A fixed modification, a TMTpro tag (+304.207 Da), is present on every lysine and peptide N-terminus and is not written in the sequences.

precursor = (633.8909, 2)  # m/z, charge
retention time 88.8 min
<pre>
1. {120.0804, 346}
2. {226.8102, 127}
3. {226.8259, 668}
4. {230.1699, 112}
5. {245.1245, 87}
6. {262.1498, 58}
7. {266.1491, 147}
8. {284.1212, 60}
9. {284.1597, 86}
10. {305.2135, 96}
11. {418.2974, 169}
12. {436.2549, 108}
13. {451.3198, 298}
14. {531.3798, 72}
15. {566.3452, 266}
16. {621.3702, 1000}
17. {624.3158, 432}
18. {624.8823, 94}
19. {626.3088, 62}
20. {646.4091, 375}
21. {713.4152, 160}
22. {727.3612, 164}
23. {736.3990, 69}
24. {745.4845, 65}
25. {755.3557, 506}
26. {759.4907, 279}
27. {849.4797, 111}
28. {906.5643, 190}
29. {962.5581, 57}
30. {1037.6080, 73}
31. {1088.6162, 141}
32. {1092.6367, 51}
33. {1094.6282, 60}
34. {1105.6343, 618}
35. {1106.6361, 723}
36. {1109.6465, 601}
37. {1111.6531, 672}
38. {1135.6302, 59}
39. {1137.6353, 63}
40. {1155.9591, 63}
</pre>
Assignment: LIDLFVSR
Reliability: 99%
Alternatives: nothing close
Mods: only the fixed ones; Chemical formula: C53[13C]7H100N12[15N]2O15; Calculated monoisotopic mass: 1265.7668 Da; Cleavages seen: 6 of 7; Protein: Putative haloacid dehalogenase-like hydrolase (Bd0205, Q6MR89); Observed mass: 1265.767 Da; Stretches of unproven order: S7-R8
What each peak is:
  120.08 immonium F
  245.12 y2-NH3+
  262.15 y2+
  305.21 intact tag
  418.30 b1+
  531.38 b2+
  621.37 y5+
  624.88 p-H2O++
  646.41 b3+
  736.40 y6+
  759.49 b4+
  849.48 y7+
  906.56 b5+

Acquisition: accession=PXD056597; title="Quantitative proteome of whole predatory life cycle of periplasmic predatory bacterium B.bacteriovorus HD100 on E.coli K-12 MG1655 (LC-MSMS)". Material from Bdellovibrio bacteriovorus HD100 was analysed. Proteins were proteolysed with trypsin. Measurements were performed with Orbitrap Fusion Lumos as the instrument.